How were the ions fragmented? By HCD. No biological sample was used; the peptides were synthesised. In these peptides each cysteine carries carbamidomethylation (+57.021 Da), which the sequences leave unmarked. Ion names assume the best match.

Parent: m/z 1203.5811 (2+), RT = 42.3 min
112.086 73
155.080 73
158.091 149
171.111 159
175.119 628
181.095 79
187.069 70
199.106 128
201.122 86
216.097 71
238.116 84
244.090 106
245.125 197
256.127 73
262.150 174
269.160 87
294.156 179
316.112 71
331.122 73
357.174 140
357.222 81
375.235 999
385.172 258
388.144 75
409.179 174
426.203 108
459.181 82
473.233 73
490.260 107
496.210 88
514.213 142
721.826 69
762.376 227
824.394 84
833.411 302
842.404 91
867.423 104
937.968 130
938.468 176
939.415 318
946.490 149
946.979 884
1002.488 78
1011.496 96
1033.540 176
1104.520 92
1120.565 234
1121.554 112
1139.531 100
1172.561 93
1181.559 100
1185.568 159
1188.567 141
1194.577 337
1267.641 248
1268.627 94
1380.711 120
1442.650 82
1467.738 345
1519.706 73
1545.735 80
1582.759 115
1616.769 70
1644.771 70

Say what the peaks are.
175.119 is y1, 262.150 is y2, 375.235 is y3, 490.260 is y4, 762.376 is y7, 833.411 is y8, 946.490 is y9, 1033.540 is y10, 1120.565 is y11, 1267.641 is y12, 1380.711 is y13, 1467.738 is y14, 1582.759 is y15, 946.979 is y18(2+), 1011.496 is y19(2+), 1104.520 is y21(2+), 199.106 is b2, 256.127 is b3, 385.172 is b4, 514.213 is b5, 824.394 is b8, 939.415 is b9, 1139.531 is b11, 1644.771 is b16, 158.091 is y1-17, 245.125 is y2-17, 357.222 is y3-18, 473.233 is y4-17, 937.968 is y18-18(2+), 938.468 is y18-17(2+), 1002.488 is y19-18(2+), 181.095 is b2-18, 238.116 is b3-18, 496.210 is b5-18, 1442.650 is b14-18, 721.826 is b14-18(2+), 842.404 is b17-18(2+), 171.111 is a2, 357.174 is a4, 1194.577 is precursor-18(2+), 155.080 is int(PG), 187.069 is int(GE), 201.122 is int(SL), 216.097 is int(SQ), 244.090 is int(QD), 316.112 is int(GEE), 331.122 is int(SQD), 388.144 is int(GSQD), 112.086 is imm R-17

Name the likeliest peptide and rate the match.
PTGEEPGRDSLFSSLAGSQDLSR
Posterior probability: 0.99
Close rivals: none

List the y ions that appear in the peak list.
y1, y2, y3, y4, y7, y8, y9, y10, y11, y12, y13, y14, y15, y18, y19 and y21.

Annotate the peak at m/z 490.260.
You are looking at y4 at m/z 490.260, which corresponds to the last 4 residues (DLSR), charge 1+.

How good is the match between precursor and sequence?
+0.7 ppm, based on a calculated m/z of 1203.5802.